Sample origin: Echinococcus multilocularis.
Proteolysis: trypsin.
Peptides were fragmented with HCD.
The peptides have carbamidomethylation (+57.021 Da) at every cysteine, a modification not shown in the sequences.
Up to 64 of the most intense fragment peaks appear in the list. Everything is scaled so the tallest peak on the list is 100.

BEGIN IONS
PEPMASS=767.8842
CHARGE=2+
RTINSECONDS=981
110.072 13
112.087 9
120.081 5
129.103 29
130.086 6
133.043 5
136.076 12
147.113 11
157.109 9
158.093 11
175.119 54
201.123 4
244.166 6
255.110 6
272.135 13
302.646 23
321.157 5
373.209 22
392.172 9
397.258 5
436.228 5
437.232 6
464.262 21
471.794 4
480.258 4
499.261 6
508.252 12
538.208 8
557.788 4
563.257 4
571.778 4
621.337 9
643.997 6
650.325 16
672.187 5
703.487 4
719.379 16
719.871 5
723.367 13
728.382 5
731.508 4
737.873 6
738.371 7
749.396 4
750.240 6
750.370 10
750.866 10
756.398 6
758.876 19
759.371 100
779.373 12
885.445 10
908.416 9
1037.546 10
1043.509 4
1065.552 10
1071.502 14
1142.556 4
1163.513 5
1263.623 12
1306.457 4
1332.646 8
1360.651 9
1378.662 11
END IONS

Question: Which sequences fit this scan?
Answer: RDVQKEEGEAFAR (high)

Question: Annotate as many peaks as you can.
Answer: 175.12: y1 | 464.26: y4 | 650.33: y6 | 779.37: y7 | 908.42: y8 | 1263.62: y11 | 1378.66: y12 | 272.14: b2 | 499.26: b4 | 756.40: b6 | 885.45: b7 | 1071.50: b9 | 1142.56: b10 | 571.78: b10^2 | 1360.65: b12 | 157.11: y1-18 | 158.09: y1-17 | 255.11: b2-17 | 563.26: b10-17^2 | 1043.51: a9 | 1332.65: a12 | 758.88: parent-18^2 | 759.37: parent-17^2 | 112.09: Imm-R-17 | 120.08: Imm-F

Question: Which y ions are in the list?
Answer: y1, y4, y6, y7, y8, y11 and y12.

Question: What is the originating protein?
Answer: Ras protein Rab 2A (EmuJ_000430800, A0A068XXX5), residues 127 to 139.

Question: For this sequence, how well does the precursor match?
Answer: Computed m/z 767.8841, giving +0.2 ppm error.

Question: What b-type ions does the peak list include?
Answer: b2, b4, b6, b7, b9, b10 and b12.